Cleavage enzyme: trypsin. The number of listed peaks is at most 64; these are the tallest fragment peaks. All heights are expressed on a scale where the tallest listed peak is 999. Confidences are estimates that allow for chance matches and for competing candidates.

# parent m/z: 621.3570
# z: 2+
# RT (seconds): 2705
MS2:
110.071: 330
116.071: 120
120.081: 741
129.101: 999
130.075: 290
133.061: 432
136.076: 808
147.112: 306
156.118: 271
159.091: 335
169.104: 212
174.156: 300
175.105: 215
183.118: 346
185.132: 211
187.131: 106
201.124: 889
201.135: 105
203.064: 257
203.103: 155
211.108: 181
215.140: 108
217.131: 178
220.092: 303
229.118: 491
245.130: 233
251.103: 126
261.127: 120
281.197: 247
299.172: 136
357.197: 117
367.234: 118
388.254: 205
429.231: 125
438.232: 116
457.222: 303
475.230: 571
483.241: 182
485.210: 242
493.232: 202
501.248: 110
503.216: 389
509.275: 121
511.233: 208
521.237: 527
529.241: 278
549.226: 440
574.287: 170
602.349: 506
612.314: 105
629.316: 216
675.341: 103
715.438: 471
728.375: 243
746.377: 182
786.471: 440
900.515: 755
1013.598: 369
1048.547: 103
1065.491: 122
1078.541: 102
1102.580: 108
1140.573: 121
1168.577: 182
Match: EVINALVDGAIK
Confidence: 0.99
Calculated monoisotopic mass: 1240.7027 Da; Precursor error: -2.6 ppm; Explained intensity: 33%; Bond coverage: 7 of 11; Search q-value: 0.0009; Order not fixed by the main ion series: E1-V2, V7-D8, G9-I11
Peak annotations: y1-H2O (129.101), a2 (201.124), y9 (900.515), y6 (602.349), b2 (229.118), y7 (715.438), y8 (786.471), y10 (1013.598), y1 (147.112), y4 (388.254), b2-H2O (211.108), INA internal (299.172), b5-H2O (509.275), b4-H2O (438.232)